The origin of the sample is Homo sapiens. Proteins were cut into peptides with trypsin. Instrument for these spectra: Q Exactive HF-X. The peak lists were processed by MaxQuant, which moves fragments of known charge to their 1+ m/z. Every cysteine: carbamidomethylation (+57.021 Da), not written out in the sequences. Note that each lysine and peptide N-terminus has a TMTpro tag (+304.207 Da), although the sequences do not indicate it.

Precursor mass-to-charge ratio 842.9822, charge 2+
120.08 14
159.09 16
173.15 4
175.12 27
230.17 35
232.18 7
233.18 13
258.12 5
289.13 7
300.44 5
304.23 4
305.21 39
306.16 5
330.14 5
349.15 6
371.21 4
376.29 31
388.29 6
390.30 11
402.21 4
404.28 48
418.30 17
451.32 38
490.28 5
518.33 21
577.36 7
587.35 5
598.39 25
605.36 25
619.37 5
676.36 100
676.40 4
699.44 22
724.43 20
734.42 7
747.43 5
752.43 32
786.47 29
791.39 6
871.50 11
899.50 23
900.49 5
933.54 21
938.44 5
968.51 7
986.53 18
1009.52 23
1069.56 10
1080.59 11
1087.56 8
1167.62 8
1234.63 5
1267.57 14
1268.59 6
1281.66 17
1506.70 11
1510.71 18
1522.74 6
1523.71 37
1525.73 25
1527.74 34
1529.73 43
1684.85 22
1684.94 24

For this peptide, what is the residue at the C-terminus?
K = lysine.

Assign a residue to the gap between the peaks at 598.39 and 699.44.
The residue matching the gap of 101.05 is threonine (T), residue mass 101.05.

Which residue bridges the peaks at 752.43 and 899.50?
The spacing comes out at 147.07. That corresponds to phenylalanine (F), residue mass 147.07.

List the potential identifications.
VNSFFSTFK
Confidence: 99%

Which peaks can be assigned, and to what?
imm F (120.08), intact tag (305.21), internal NSF (349.15), a1 (376.29), b1 (404.28), y1 (451.32), b2 (518.33), a3 (577.36), b3-H2O (587.35), y2 (598.39), b3 (605.36), y3 (699.44), a4 (724.43), b4-H2O (734.42), b4 (752.43), y4 (786.47), a5 (871.50), b5 (899.50), y5 (933.54), b6-H2O (968.51), b6 (986.53), b7-H2O (1069.56)

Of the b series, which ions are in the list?
b1, b2, b3, b4, b5 and b6.

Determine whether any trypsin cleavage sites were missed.
None present.

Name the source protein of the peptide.
Apolipoprotein A-IV (APOA4, P06727), residues 351 to 359.

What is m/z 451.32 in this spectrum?
The peak at m/z 451.32 is assigned to y1, which represents the last residue (K), charge 1+.